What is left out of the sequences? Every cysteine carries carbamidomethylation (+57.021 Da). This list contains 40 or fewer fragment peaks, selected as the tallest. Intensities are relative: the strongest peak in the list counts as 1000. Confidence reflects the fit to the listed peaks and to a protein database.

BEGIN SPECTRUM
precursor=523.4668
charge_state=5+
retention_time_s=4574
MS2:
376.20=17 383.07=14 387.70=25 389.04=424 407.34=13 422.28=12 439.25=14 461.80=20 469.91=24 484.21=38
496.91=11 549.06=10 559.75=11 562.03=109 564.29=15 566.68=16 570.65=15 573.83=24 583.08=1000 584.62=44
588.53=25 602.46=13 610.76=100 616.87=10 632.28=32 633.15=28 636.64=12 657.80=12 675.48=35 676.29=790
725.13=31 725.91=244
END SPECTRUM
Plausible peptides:
- DKEFERLGFPMVPEGSWRHAPK - 60%
- anything else - 40%
Precursor neutral mass: 2612.298 Da
Matched peaks: [(583.08, "y10²⁺"), (676.29, "b11²⁺"), (562.03, "b9²⁺"), (610.76, "b10²⁺"), (469.91, "y8²⁺")]

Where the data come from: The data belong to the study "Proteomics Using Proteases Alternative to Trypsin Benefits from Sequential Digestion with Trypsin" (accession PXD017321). The sample was sourced from Schizosaccharomyces pombe OY26. The study compares proteases alternative to trypsin (elastase, AspN, GluC, chymotrypsin, proteinase K), alone or in sequential digestion with trypsin, for protein identification and sequence coverage in fission yeast whole cell lysates. The runs deposited here are replicate digests of one lysate with AspN or GluC. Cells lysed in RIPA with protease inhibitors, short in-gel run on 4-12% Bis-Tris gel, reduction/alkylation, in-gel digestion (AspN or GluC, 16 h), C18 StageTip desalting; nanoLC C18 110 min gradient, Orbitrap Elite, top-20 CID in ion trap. Conditions of this sample: strain: oy26; material: whole cell lysate; extract: in-gel digest with AspN. The protein sample was treated with Asp-N for digestion. Instrument: LTQ Orbitrap Elite, CID. Expect fragment mass errors of up to 0.5 m/z.